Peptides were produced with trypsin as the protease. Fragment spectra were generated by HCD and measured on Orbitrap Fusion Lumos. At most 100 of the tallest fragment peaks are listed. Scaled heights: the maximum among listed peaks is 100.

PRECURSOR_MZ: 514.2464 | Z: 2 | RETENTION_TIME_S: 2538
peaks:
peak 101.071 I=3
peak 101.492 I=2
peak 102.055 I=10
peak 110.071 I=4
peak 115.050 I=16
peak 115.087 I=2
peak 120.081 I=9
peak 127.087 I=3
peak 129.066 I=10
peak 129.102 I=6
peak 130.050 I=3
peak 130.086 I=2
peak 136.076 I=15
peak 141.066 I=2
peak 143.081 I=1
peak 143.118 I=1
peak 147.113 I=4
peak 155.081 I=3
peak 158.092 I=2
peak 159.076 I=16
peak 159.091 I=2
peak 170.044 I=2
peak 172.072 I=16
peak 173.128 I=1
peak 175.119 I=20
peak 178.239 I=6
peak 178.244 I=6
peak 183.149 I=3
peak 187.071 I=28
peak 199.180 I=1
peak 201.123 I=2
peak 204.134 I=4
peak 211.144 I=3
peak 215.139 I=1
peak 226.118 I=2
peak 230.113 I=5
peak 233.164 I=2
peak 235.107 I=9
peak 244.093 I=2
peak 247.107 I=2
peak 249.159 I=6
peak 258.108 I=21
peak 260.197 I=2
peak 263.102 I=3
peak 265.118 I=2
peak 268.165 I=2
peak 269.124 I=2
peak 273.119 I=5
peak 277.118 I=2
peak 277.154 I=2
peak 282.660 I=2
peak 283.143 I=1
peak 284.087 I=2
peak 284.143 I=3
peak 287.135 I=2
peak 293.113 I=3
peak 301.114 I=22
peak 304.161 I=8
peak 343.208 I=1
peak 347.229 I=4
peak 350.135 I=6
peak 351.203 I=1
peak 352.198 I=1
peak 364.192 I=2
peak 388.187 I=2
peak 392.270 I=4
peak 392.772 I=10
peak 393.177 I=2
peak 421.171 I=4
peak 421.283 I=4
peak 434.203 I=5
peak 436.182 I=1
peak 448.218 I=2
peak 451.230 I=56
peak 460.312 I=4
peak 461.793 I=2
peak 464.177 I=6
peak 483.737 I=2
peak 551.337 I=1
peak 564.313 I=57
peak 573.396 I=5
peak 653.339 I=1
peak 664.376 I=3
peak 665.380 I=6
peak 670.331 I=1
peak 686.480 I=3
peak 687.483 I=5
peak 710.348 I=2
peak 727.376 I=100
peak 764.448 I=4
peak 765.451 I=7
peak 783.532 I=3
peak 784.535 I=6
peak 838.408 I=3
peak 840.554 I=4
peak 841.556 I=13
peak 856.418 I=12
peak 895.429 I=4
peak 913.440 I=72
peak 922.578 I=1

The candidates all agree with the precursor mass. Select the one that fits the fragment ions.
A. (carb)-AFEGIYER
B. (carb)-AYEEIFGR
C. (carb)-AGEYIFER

Answer: C, (carb)-AGEYIFER. b and y ions that find a matching peak: 4 for A, 3 for B and 13 for C.

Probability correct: 0.90
Fragment annotation:
  727.38 y5
  913.44 y7
  564.31 y4
  451.23 y3
  187.07 int(GE)
  301.11 b3
  175.12 y1
  172.07 b2
  115.05 b1
  159.08 int(GE-CO)
  136.08 imm(Y)
  856.42 y6
  102.06 imm(E)
  120.08 imm(F)
  304.16 y2
  350.14 int(GEY)
  249.16 int(YI-CO)
  464.18 b4
  434.20 y3-NH3
  273.12 a3
  895.43 y7-H2O
  838.41 y6-H2O
  293.11 int(EY)
  277.12 int(FE)
  277.15 int(YI)
  287.14 y2-NH3
  265.12 int(EY-CO)
  364.19 y5(2+)
  282.66 y4(2+)
  710.35 y5-NH3
  158.09 y1-NH3
  448.22 y7-H2O(2+)
  436.18 a4